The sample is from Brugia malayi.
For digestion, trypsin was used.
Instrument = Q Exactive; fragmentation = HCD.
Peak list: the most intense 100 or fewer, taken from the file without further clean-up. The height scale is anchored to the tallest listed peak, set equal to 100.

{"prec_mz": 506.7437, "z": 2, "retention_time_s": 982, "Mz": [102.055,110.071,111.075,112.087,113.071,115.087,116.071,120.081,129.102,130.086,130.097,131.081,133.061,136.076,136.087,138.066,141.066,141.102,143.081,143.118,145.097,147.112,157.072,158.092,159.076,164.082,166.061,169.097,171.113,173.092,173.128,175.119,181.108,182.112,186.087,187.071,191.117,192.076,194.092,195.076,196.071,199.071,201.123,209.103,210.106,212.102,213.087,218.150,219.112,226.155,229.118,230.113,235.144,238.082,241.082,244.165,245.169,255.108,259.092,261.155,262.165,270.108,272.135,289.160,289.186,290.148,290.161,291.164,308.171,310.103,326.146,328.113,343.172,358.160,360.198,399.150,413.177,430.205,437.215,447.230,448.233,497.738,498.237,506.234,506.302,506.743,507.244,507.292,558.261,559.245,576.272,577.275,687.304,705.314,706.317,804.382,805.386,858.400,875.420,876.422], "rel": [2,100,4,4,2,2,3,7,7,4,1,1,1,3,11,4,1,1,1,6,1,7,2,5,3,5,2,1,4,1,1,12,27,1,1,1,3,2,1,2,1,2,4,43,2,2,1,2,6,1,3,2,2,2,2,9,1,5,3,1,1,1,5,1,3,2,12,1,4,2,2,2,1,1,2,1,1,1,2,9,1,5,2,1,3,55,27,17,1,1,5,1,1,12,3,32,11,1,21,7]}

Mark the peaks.
mz,ion
175.12,y1 +R
289.16,y2 +N
360.20,y3 +A
447.23,y4 +S
576.27,y5 +E
705.31,y6 +E
804.38,y7 +V
875.42,y8 +A
209.10,b2 +HA
308.17,b3 +V
437.22,b4 +E
219.11,b4++
158.09,y1-NH3
272.14,y2-NH3
343.17,y3-NH3
430.21,y4-NH3
558.26,y5-H2O
559.25,y5-NH3
687.30,y6-H2O
858.40,y8-NH3
290.16,b3-H2O
181.11,a2
497.74,prec-H2O++
506.74,prec++
131.08,int(SA-CO)
141.07,int(SA-H2O)
143.12,int(AV-CO)
159.08,int(SA)
171.11,int(AV)
186.09,int(AN)
201.12,int(VE-CO)
229.12,int(VE)
241.08,int(EE-H2O)
259.09,int(EE)
358.16,int(VEE)
102.06,Imm-E
110.07,Imm-H
112.09,Imm-R-NH3
111.08,Imm-H 13C
182.11,a2 13C
210.11,b2 13C
291.16,b3-H2O 13C
448.23,y4 13C
498.24,prec-H2O++ 13C
507.24,prec++ 13C
577.28,y5 13C
706.32,y6 13C
805.39,y7 13C
876.42,y8 13C

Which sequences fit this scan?
HAVEESANR 99%